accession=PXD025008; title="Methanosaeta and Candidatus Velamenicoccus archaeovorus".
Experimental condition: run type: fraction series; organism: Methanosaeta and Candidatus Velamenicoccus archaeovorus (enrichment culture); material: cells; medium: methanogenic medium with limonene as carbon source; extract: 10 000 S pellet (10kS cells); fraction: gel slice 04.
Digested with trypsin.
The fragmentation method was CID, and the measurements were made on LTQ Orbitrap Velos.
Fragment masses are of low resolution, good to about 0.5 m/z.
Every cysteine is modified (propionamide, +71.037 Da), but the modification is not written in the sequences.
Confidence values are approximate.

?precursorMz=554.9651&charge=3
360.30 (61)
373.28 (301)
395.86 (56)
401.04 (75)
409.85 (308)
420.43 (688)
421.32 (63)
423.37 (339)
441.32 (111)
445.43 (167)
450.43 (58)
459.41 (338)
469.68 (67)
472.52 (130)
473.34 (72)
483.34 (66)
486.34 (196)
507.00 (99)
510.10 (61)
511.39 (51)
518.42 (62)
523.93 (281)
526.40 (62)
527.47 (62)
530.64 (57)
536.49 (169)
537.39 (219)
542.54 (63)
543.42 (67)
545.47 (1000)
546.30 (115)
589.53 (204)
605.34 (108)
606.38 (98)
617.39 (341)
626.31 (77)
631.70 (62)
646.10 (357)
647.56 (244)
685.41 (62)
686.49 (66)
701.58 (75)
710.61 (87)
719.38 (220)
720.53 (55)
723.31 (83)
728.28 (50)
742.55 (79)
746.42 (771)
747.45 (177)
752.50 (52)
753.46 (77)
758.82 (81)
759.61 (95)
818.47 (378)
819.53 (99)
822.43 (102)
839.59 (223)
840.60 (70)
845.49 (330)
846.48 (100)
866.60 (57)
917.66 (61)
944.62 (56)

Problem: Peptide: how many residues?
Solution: Peptide length = 14 residues.

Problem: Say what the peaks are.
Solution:
* 373.28 = y3
* 409.85 = b7²⁺
* 423.37 = y7²⁺
* 459.41 = b8²⁺
* 486.34 = y4
* 523.93 = b9²⁺
* 589.53 = b10²⁺
* 617.39 = y5
* 646.10 = b11²⁺
* 686.49 = y12²⁺
* 719.38 = b6
* 720.53 = b6 isotope
* 746.42 = y6
* 747.45 = y6 isotope
* 758.82 = b13²⁺
* 818.47 = b7
* 819.53 = b7 isotope
* 845.49 = y7
* 846.48 = y7 isotope
* 917.66 = b8
* 944.62 = y8

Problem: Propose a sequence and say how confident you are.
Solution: YKIDAQVVEMLPEK, 0.99

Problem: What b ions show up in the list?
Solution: b6, b7, b8, b9, b10, b11 and b13.

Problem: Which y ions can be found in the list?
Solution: y3, y4, y5, y6, y7, y8 and y12.

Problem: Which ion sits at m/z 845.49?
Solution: It is y7 at m/z 845.49: the last 7 residues (VEMLPEK), charge 1+.